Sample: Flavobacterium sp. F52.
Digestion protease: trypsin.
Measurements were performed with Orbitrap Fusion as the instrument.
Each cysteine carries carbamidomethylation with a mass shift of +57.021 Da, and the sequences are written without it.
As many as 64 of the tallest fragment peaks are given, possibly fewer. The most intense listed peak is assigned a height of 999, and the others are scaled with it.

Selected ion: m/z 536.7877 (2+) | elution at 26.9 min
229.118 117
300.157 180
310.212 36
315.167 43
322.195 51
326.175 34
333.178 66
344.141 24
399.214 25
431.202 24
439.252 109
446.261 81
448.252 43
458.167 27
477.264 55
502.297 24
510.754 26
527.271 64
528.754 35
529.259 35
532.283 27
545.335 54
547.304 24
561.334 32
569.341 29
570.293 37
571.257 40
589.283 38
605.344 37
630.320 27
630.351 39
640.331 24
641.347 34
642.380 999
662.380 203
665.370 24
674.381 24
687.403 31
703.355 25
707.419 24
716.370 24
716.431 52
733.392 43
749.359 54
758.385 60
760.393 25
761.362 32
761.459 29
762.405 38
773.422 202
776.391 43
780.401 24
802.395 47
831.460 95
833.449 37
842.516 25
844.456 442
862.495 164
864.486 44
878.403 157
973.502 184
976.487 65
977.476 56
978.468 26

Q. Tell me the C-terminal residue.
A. Lysine, K.

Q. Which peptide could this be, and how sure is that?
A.
  VEAMPVLEGK [99%]

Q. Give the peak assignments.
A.
m/z 229.118: b2
m/z 300.157: b3
m/z 310.212: PVL internal
m/z 315.167: y3-H2O
m/z 333.178: y3
m/z 431.202: b4
m/z 439.252: PVLE internal
m/z 446.261: y4
m/z 545.335: y5
m/z 642.380: y6
m/z 773.422: y7
m/z 844.456: y8
m/z 973.502: y9

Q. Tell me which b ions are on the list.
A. b2, b3 and b4.

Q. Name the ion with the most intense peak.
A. Peak m/z 642.380 -> y6: the last 6 residues (PVLEGK), charge 1+.

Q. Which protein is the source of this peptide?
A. Translation initiation factor IF-3 (infC, A0AA94F3C0, Flavobacterium columnare), residues 161 to 170 (other genes whose proteins hold it: 3).

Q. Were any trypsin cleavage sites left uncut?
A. No missed sites.